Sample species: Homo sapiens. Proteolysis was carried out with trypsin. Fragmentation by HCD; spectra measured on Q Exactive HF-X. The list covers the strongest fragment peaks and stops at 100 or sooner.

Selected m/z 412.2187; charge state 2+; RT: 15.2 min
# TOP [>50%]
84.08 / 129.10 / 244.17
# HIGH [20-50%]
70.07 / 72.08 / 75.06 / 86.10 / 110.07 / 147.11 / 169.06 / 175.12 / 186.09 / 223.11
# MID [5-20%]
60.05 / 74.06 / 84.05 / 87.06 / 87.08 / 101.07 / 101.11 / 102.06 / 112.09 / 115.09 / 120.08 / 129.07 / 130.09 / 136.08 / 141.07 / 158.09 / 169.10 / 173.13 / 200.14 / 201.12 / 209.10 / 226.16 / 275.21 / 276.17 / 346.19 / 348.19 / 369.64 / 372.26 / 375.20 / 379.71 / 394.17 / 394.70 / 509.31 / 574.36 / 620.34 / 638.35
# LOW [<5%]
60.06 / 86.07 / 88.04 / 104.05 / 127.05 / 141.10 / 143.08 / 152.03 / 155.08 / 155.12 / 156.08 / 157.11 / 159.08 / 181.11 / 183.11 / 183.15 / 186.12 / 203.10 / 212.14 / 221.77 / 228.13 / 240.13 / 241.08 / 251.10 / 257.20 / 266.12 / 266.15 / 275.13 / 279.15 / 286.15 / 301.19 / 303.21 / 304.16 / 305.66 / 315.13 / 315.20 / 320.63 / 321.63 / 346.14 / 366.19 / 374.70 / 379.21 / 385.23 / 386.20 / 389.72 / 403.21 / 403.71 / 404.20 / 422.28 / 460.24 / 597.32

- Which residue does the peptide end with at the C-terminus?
  K, that is, lysine.

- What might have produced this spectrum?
  #1 GQESFKK, probability 98%

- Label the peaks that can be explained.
  immonium S (60.05) | immonium E-H2O (84.05) | immonium K-NH3 (84.08) | immonium Q (101.07) | immonium K (101.11) | immonium E (102.06) | immonium F (120.08) | y1-H2O (129.10) | y1-NH3 (130.09) | y1 (147.11) | a2 (158.09) | b2-NH3 (169.06) | b2 (186.09) | y2-H2O (257.20) | y2 (275.21) | b3 (315.13) | y6-H2O 2+ (374.70) | y6-NH3 2+ (375.20) | prec-H2O 2+ (403.21) | prec-NH3 2+ (403.71) | y3 (422.28) | y4 (509.31) | y5-H2O (620.34) | y5 (638.35)

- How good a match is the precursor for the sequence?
  Expected m/z 412.2191; deviation -0.9 ppm.